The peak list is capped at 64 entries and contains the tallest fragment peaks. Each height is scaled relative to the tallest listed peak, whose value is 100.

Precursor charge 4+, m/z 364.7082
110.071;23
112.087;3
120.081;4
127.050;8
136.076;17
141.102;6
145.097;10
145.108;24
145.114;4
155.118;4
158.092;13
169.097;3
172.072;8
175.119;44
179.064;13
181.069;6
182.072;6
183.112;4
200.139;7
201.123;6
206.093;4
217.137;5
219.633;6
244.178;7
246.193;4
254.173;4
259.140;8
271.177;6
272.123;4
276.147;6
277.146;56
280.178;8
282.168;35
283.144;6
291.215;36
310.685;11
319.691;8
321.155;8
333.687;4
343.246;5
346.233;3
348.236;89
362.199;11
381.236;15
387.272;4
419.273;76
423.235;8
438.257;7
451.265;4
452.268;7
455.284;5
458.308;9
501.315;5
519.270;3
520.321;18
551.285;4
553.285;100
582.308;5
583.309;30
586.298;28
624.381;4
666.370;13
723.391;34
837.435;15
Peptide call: (itraq4)-HVGDLGNVTAGK(itraq4), firm
Mass error: -3.3 ppm | Intensity explained: 66% | Neutral mass: 1454.804 Da | Stretches of unproven order: none
Ion assignments:
mz,ion
110.071,Imm-H
145.108,tag ion
172.072,int GN
183.112,int VT-H2O
201.123,int VT
219.633,b3++
254.173,a1
272.123,int VGD
277.146,b4++
282.168,b1
291.215,y1
333.687,b5++
348.236,y2
362.199,b6++
381.236,b2
419.273,y3
438.257,b3
452.268,y8++
520.321,y4
553.285,b4
583.309,b11++
666.370,b5
723.391,b6
837.435,b7

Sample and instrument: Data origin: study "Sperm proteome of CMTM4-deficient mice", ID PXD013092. The sample comes from Mus musculus. The sample: material: sperm; itraq mix: Cmtm4 knockout and wild type. Protein cleavage by trypsin. Acquisition was done on Q Exactive.